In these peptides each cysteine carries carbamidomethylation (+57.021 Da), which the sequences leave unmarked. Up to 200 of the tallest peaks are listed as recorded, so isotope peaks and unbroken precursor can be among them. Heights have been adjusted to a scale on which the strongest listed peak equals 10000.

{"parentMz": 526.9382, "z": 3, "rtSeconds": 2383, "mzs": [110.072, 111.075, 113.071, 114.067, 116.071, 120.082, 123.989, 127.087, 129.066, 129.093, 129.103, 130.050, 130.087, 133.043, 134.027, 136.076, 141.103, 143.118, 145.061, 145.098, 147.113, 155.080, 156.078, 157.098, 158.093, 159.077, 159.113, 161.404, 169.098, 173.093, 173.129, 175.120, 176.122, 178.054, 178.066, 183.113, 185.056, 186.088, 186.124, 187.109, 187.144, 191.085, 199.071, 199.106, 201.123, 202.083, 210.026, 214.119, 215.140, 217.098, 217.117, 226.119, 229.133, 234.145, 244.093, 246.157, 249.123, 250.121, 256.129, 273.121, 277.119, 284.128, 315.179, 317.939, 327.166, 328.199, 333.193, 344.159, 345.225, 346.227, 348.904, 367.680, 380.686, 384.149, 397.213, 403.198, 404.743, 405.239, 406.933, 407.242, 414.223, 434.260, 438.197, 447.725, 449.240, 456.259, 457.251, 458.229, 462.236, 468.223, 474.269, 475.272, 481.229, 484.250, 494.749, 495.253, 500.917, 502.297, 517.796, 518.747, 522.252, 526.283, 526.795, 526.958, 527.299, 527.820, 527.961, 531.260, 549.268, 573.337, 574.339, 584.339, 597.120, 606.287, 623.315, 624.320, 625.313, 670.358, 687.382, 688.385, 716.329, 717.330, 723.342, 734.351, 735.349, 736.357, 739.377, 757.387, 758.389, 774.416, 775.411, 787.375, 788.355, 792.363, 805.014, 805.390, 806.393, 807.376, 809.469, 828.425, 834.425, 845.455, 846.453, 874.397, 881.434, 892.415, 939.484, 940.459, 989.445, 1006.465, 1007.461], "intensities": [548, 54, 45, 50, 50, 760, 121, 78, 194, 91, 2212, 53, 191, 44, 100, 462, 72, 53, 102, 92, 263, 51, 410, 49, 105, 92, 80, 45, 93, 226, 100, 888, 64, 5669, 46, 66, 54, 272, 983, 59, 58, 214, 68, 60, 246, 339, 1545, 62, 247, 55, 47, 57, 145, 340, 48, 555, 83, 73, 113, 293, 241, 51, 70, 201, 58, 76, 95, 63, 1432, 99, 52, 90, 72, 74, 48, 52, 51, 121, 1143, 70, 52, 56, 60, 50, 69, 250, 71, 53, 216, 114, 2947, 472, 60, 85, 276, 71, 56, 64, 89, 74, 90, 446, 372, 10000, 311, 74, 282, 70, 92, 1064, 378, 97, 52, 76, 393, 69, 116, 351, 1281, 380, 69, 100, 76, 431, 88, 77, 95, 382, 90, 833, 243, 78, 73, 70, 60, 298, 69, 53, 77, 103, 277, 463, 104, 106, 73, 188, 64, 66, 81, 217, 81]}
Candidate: GKFESGQASNVEVAR, 0.99
Monoisotopic mass: 1577.7798 Da
Error: +8.2 ppm
Share of listed intensity explained: 37%
Species: Nematostella vectensis
Neutral mass: 1577.793 Da
Stretches of unproven order: G1-K2
Peak identities: 120.082: imm. F | 145.061: int SG | 158.093: y1-NH3 | 159.077: int AS | 169.098: b2-NH3 | 175.120: y1 | 176.122: y1 M+1 | 186.088: int GQ | 186.124: b2 | 202.083: int SN | 214.119: int NV | 229.133: y2-NH3 | 246.157: y2 | 249.123: int FE-CO | 273.121: int SGQ | 277.119: int FE | 315.179: b3-H2O | 328.199: y3-NH3 | 333.193: b3 | 344.159: int SGQA | 345.225: y3 | 346.227: y3 M+1 | 367.680: b7^2+ | 403.198: b8^2+ | 414.223: y8-H2O^2+ | 438.197: b9-NH3^2+ | 456.259: y4-H2O | 462.236: b4 | 474.269: y4 | 475.272: y4 M+1 | 531.260: b5-H2O | 549.268: b5 | 573.337: y5 | 574.339: y5 M+1 | 606.287: b6 | 670.358: y6-NH3 | 687.382: y6 | 688.385: y6 M+1 | 717.330: b7-NH3 | 734.351: b7 | 735.349: b7 M+1 | 736.357: b7 M+2 | 757.387: y7-NH3 | 758.389: y7-NH3 M+1 | 774.416: y7 | 787.375: b8-H2O | 788.355: b8-NH3 | 805.390: b8 | 806.393: b8 M+1 | 828.425: y8-NH3 | 845.455: y8 | 846.453: y8 M+1 | 892.415: b9 | 989.445: b10-NH3 | 1006.465: b10 | 1007.461: b10 M+1

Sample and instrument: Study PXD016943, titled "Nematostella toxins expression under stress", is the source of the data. This one is from Nematostella vectensis. Recorded for this sample: material: whole polyps (3 females pooled); strain: North Carolina population; treatment: control (20 °C, normal conditions). The peptides come from proteins digested with trypsin. For these measurements the instrument was Q Exactive and fragmentation was done by HCD.